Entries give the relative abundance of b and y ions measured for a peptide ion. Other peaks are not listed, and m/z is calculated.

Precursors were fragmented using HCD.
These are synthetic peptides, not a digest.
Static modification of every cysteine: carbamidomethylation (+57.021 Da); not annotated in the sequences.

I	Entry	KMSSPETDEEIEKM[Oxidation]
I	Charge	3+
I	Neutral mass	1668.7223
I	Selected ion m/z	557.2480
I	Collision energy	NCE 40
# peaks
166.053 : 532 y1+
260.143 : 113 b2+
268.641 : 64 y4++
294.148 : 999 y2+
347.175 : 145 b3+
423.191 : 596 y3+
434.207 : 644 b4+
531.260 : 97 b5+
536.275 : 387 y4+
624.277 : 32 b11++
660.302 : 403 b6+
665.317 : 161 y5+
761.350 : 64 b7+
794.360 : 81 y6+
876.377 : 209 b8+
909.387 : 48 y7+
1005.419 : 64 b9+
1010.435 : 16 y8+
1134.462 : 48 b10+

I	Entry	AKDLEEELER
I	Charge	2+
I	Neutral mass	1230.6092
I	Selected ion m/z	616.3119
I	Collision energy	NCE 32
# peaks
175.119 : 160 y1+
200.139 : 320 b2+
304.162 : 50 y2+
315.166 : 250 b3+
417.246 : 100 y3+
428.250 : 60 b4+
546.288 : 140 y4+
557.293 : 30 b5+
580.793 : 310 y9++
675.331 : 280 y5+
804.373 : 380 y6+
917.457 : 360 y7+
1032.484 : 999 y8+

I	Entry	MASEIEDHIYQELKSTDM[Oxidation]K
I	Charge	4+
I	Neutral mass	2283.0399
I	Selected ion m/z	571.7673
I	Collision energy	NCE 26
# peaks
147.113 : 20 y1+
203.085 : 250 b2+
290.117 : 30 b3+
294.148 : 270 y2+
363.179 : 10 y6++
419.721 : 50 y7++
503.585 : 20 y12+++
541.928 : 30 y13+++
584.942 : 30 y14+++
597.255 : 60 y5+
622.636 : 110 y15+++
629.803 : 40 y10++
659.293 : 10 b11++
664.307 : 30 b17+++
665.651 : 80 y16+++
686.345 : 40 y11++
694.661 : 999 y17+++
718.340 : 769 y18+++
725.350 : 30 y6+
754.874 : 30 y12++
812.388 : 40 y13++
876.909 : 80 y14++
933.451 : 60 y15++
997.972 : 10 y16++

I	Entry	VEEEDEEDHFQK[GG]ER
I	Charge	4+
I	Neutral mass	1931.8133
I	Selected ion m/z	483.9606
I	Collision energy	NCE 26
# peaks
175.119 : 90 y1+
229.118 : 649 b2+
304.162 : 160 y2+
358.161 : 180 b3+
411.217 : 70 y5++
482.880 : 50 y10+++
487.203 : 180 b4+
525.894 : 40 y11+++
537.260 : 549 y7++
543.894 : 70 b12+++
546.299 : 130 y3+
568.908 : 40 y12+++
601.781 : 999 y8++
666.302 : 509 y9++
674.358 : 100 y4+
723.816 : 799 y10++
731.273 : 40 b6+
788.337 : 340 y11++
821.426 : 130 y5+

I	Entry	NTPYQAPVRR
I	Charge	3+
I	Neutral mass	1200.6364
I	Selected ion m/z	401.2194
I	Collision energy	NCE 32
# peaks
175.119 : 390 y1+
216.098 : 100 b2+
264.174 : 60 y4++
299.693 : 100 y5++
363.722 : 210 y6++
445.254 : 769 y7++
493.780 : 999 y8++
527.341 : 120 y4+
544.304 : 30 y9++
598.378 : 100 y5+
726.437 : 70 y6+
889.500 : 40 y7+

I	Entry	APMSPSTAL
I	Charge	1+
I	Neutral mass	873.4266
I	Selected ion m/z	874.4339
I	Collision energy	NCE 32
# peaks
169.097 : 150 b2+
203.139 : 50 y2+
300.138 : 100 b3+
304.187 : 100 y3+
387.170 : 390 b4+
391.219 : 50 y4+
484.222 : 50 b5+
488.271 : 999 y5+
571.254 : 80 b6+
575.304 : 230 y6+
672.302 : 130 b7+
706.344 : 10 y7+
743.339 : 140 b8+
803.397 : 130 y8+

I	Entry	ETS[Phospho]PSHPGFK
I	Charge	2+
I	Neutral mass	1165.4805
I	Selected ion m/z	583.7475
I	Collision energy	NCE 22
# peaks
147.113 : 90 y1+
231.098 : 110 b2+
294.181 : 40 y2+
385.203 : 180 y7++
398.096 : 120 b3+
448.255 : 999 y4+
468.702 : 330 y8++
519.226 : 120 y9++
585.314 : 100 y5+
719.240 : 180 b6+
769.399 : 480 y7+
936.398 : 100 y8+
1020.382 : 50 b9+

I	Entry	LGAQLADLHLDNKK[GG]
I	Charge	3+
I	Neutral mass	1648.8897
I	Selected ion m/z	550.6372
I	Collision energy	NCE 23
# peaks
171.113 : 200 b2+
242.150 : 100 b3+
370.208 : 120 b4+
434.735 : 50 y6++
460.253 : 40 b9++
483.293 : 70 b5+
491.277 : 320 y7++
503.294 : 40 y3+
516.795 : 20 b10++
548.791 : 100 y8++
554.330 : 20 b6+
574.309 : 10 b11++
584.309 : 559 y9++
618.321 : 60 y4+
640.852 : 729 y10++
669.357 : 100 b7+
695.378 : 20 b13++
704.881 : 360 y11++
731.405 : 60 y5+
740.399 : 430 y12++
768.910 : 999 y13++
868.464 : 30 y6+

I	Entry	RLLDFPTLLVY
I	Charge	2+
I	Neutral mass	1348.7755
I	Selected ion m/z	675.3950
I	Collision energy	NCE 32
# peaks
182.081 : 220 y1+
281.150 : 310 y2+
371.716 : 50 b6++
383.277 : 10 b3+
422.240 : 130 b7++
478.782 : 70 b8++
498.303 : 220 b4+
535.324 : 50 b9++
645.372 : 230 b5+
843.472 : 470 b7+
956.556 : 999 b8+
1069.641 : 789 b9+
1168.709 : 80 b10+

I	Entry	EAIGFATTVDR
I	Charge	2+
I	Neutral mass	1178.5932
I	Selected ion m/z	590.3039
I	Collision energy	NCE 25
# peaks
175.119 : 60 y1+
201.087 : 490 b2+
290.146 : 60 y2+
296.158 : 170 y5++
314.171 : 130 b3+
371.193 : 70 b4+
389.214 : 90 y3+
405.211 : 50 y7++
433.722 : 20 y8++
490.262 : 549 y4+
518.261 : 50 b5+
525.783 : 20 y10++
589.298 : 30 b6+
591.310 : 500 y5+
662.347 : 869 y6+
791.393 : 10 b8+
809.415 : 300 y7+
866.437 : 999 y8+
979.521 : 160 y9+

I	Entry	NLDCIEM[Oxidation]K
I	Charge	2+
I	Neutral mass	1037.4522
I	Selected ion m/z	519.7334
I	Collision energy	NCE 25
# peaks
147.113 : 50 y1+
228.134 : 320 b2+
294.148 : 80 y2+
343.161 : 60 b3+
406.170 : 30 y6++
423.191 : 90 y3+
462.712 : 110 y7++
503.192 : 60 b4+
536.275 : 70 y4+
616.276 : 10 b5+
696.305 : 220 y5+
745.319 : 10 b6+
811.332 : 999 y6+
892.354 : 10 b7+
924.417 : 40 y7+

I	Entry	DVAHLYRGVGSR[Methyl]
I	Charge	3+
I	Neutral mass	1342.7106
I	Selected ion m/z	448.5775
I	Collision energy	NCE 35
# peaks
189.135 : 150 y1+
215.103 : 190 b2+
323.193 : 50 y6++
333.188 : 80 y3+
404.725 : 330 y7++
423.199 : 30 b4+
432.257 : 30 y4+
461.267 : 919 y8++
489.278 : 190 y5+
529.796 : 539 y9++
565.315 : 999 y10++
614.849 : 30 y11++

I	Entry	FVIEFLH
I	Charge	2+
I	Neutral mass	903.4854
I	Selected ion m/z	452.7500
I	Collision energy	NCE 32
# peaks
156.077 : 999 y1+
247.144 : 260 b2+
269.161 : 320 y2+
329.682 : 10 y5++
416.229 : 210 y3+
489.271 : 40 b4+
545.272 : 240 y4+
658.356 : 470 y5+
757.424 : 70 y6+

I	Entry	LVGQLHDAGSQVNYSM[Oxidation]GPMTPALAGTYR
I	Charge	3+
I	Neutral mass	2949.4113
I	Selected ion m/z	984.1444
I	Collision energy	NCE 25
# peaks
213.160 : 34 b2+
424.735 : 138 y8++
496.251 : 207 y4+
553.783 : 34 b11++
567.289 : 207 y5+
589.305 : 207 y11++
617.816 : 69 y12++
660.339 : 172 b13++
680.373 : 103 y6+
691.334 : 138 y13++
734.850 : 138 y14++
741.870 : 207 b14++
785.386 : 103 b15++
816.381 : 103 y15++
834.447 : 69 b8+
848.462 : 999 y8+
858.904 : 69 b16++
873.403 : 69 y16++
887.415 : 138 b17++
949.510 : 241 y9+
978.500 : 276 b10+
1001.461 : 34 b19++
1051.985 : 138 b20++
1106.559 : 138 b11+
1177.603 : 379 y11+
1205.627 : 310 b12+
1234.625 : 551 y12+
1319.670 : 207 b13+
1381.660 : 207 y13+
1468.692 : 103 y14+
1482.734 : 103 b14+
1716.801 : 34 b16+
1773.823 : 34 b17+